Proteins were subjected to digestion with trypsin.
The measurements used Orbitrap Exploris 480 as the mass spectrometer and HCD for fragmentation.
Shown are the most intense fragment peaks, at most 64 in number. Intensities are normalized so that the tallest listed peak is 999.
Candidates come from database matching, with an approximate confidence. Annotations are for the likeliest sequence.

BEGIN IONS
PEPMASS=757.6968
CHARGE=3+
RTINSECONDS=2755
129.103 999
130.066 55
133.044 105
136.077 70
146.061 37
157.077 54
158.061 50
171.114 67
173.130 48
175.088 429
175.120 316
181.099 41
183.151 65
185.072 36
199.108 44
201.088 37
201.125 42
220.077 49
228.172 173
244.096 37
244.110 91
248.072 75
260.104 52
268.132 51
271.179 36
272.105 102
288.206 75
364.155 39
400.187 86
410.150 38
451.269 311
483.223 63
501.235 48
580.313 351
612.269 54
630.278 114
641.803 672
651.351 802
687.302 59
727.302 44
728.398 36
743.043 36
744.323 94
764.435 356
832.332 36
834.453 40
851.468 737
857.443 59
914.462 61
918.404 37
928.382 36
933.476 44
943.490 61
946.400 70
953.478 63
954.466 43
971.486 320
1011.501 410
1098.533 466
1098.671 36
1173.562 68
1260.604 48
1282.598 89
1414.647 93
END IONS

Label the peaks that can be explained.
133.044 immonium C(cam), 136.077 immonium Y, 171.114 int(PT-CO), 173.130 int(SL-CO), 175.120 y1, 181.099 int(PT-H2O), 199.108 int(PT), 201.088 int(AE), 201.125 int(SL), 220.077 int(SC[Carbamidomethyl]-CO), 228.172 b2, 244.096 int(EGG), 248.072 int(SC[Carbamidomethyl]), 260.104 int(GW[Oxidation]), 271.179 y2-NH3, 288.206 y2, 364.155 int(AEY), 400.187 int(PTSN), 451.269 y3, 501.235 int(PTSNT), 580.313 y4, 630.278 int(PTSNTE), 641.803 y10-H2O²⁺, 651.351 y5, 728.398 b7, 764.435 y6, 851.468 y7, 857.443 b8, 914.462 b9, 943.490 a10, 953.478 b10-H2O, 954.466 b10-NH3, 971.486 b10, 1011.501 y8, 1098.533 y9, 1173.562 b11, 1260.604 b12, 1282.598 y10-H2O, 1414.647 y12

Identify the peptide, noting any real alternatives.
KVPTSNTEGGW[Oxidation]SC[Carbamidomethyl]SLAEYIR - 0.90